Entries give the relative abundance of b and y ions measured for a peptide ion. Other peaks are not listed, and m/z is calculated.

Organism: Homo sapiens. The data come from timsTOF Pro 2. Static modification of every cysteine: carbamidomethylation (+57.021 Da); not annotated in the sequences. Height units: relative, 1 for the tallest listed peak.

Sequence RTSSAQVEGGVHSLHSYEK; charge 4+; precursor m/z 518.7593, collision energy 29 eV
pic 276.155 / 0.339 <y2>
pic 316.162 / 0.557 <b6^2>
pic 345.188 / 0.174 <b3>
pic 432.217 / 0.581 <y7^2>
pic 432.220 / 0.159 <b4>
pic 439.219 / 0.251 <y3>
pic 500.746 / 0.284 <y8^2>
pic 503.257 / 1.000 <b5>
pic 526.251 / 0.404 <y4>
pic 536.773 / 0.031 <b11^2>
pic 578.791 / 0.073 <y10^2>
pic 607.302 / 0.847 <y11^2>
pic 631.316 / 0.648 <b6>
pic 663.310 / 0.361 <y5>
pic 671.823 / 0.281 <y12^2>
pic 705.360 / 0.345 <b14^2>
pic 721.357 / 0.511 <y13^2>
pic 730.384 / 0.654 <b7>
pic 776.394 / 0.205 <y6>
pic 785.386 / 0.504 <y14^2>
pic 859.427 / 0.425 <b8>
pic 863.426 / 0.269 <y7>
pic 864.421 / 0.266 <y16^2>
pic 916.448 / 0.272 <b9>
pic 973.470 / 0.223 <b10>
pic 1000.485 / 0.260 <y8>
pic 1213.596 / 0.257 <y11>

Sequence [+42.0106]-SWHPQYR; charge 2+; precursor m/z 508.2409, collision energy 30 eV
pic 338.182 / 0.492 <y2>
pic 453.188 / 0.288 <b3>
pic 466.241 / 0.328 <y3>
pic 563.294 / 1.000 <y4>
pic 700.353 / 0.364 <y5>
pic 886.432 / 0.332 <y6>

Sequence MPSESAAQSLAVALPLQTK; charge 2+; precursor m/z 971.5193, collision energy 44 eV
pic 445.175 / 0.958 <b4>
pic 586.356 / 0.591 <y5>
pic 674.281 / 0.197 <b7>
pic 699.440 / 0.761 <y6>
pic 770.477 / 0.986 <y7>
pic 802.340 / 0.507 <b8>
pic 869.545 / 1.000 <y8>
pic 940.583 / 0.584 <y9>
pic 1053.667 / 0.817 <y10>
pic 1073.493 / 0.451 <b11>
pic 1140.699 / 0.507 <y11>
pic 1172.562 / 0.831 <b12>
pic 1243.599 / 0.817 <b13>
pic 1339.794 / 0.578 <y13>
pic 1356.683 / 0.697 <b14>

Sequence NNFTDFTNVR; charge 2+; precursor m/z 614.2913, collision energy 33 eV
pic 229.093 / 0.380 <b2>
pic 274.187 / 0.687 <y2>
pic 376.162 / 0.454 <b3>
pic 388.230 / 0.461 <y3>
pic 477.209 / 0.324 <b4>
pic 489.278 / 0.232 <y4>
pic 636.346 / 0.532 <y5>
pic 739.305 / 0.303 <b6>
pic 751.373 / 0.260 <y6>
pic 852.421 / 1.000 <y7>
pic 999.489 / 0.761 <y8>
pic 1113.532 / 0.482 <y9>

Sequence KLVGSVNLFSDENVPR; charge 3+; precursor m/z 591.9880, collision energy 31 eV
pic 272.172 / 0.538 <y2>
pic 341.255 / 0.740 <b3>
pic 365.180 / 1.000 <y6^2>
pic 371.240 / 0.708 <y3>
pic 485.283 / 0.624 <y4>
pic 614.326 / 0.480 <y5>
pic 698.420 / 0.516 <b7>
pic 729.353 / 0.323 <y6>
pic 811.504 / 0.484 <b8>
pic 816.385 / 0.542 <y7>
pic 958.572 / 0.475 <b9>
pic 963.453 / 0.430 <y8>
pic 1076.537 / 0.287 <y9>
pic 1160.631 / 0.430 <b11>

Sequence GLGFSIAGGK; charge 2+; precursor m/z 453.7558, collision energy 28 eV
pic 445.277 / 0.263 <y5>
pic 462.235 / 0.398 <b5>
pic 532.309 / 1.000 <y6>
pic 575.319 / 0.708 <b6>
pic 679.377 / 0.729 <y7>
pic 736.399 / 0.708 <y8>

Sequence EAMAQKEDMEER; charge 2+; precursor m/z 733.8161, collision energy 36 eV
pic 403.165 / 0.590 <b4>
pic 808.314 / 1.000 <y6>
pic 936.409 / 0.562 <y7>
pic 1064.468 / 0.867 <y8>
pic 1292.513 / 0.667 <b11>
pic 1337.582 / 0.371 <y11>